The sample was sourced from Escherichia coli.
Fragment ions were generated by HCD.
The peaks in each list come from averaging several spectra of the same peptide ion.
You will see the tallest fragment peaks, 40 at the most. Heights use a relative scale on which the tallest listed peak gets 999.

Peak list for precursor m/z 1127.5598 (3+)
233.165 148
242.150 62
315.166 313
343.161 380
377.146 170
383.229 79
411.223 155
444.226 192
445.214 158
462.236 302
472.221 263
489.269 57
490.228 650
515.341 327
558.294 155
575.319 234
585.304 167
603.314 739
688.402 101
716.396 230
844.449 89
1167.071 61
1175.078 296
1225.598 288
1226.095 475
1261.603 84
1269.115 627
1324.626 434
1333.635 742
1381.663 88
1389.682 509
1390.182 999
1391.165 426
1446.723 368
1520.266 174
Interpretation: GGDIFIIQSTC(cam)APTNDNLM(ox)ELVVM(ox)VDALRR
ID confidence: 0.90
Competing matches: nothing close
Elemental formula: C143H238N40O48S3
Calculated monoisotopic mass: 3379.6574 Da
Intensity explained: 72%
Source protein: Ribose-phosphate pyrophosphokinase (prs, P0A717)
Species: Escherichia coli
Labelled peaks:
233.165 148 unassigned
242.150 62 int IQ
315.166 313 a4+
343.161 380 b4+
377.146 170 unassigned
383.229 79 unassigned
411.223 155 unassigned
444.226 192 unassigned
445.214 158 unassigned
462.236 302 a5+
472.221 263 b5-H2O+
489.269 57 int DIFI
490.228 650 b5+
515.341 327 y4+
558.294 155 unassigned
575.319 234 a6+
585.304 167 b6-H2O+
603.314 739 b6+
688.402 101 a7+
716.396 230 b7+
844.449 89 b8+
1167.071 61 unassigned
1175.078 296 y20++
1225.598 288 y21++
1226.095 475 y21++ iso1
1261.603 84 unassigned
1269.115 627 y22++
1324.626 434 y23-NH3++
1333.635 742 unassigned
1381.663 88 unassigned
1389.682 509 y24++
1390.182 999 y24++ iso1
1391.165 426 unassigned
1446.723 368 unassigned
1520.266 174 unassigned